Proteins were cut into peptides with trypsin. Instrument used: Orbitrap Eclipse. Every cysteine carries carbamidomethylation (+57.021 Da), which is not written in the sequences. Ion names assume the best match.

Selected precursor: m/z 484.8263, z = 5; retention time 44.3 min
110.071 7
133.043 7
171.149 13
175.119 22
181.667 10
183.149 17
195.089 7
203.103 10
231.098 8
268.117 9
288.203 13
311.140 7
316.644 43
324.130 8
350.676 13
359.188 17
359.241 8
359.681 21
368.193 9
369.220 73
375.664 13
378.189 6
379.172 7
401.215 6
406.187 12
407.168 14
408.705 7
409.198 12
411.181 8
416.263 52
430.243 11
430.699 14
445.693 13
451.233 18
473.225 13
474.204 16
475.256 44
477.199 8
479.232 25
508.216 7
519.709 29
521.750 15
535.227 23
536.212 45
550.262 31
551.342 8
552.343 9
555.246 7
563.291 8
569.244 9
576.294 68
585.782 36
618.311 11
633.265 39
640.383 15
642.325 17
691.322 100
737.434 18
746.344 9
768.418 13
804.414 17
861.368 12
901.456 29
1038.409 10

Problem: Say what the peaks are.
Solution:
175.12 → y1 +R
401.22 → y3 +PE
408.71 → y7^2+
473.23 → y8^2+ +E
521.75 → y9^2+ +P
550.26 → y10^2+ +G
585.78 → y11^2+ +A
642.33 → y12^2+ +L
409.20 → b3 +RDH
311.14 → b5^2+ +PD
375.66 → b6^2+ +E
411.18 → b7^2+ +A
1038.41 → b9 +CG
519.71 → b9^2+
569.24 → b10^2+ +V
110.07 → immonium H
133.04 → immonium C(cam)

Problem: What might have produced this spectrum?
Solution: RDHPDEACGVLAGPEGSDRPER
Confidence: near certain
Runners-up: none found
Probably mixed in: QTGHEPIDCGALR [z=3] - y2 288.20, y3 359.24, y4 416.26, y5 576.29, y6 691.32, y8 901.46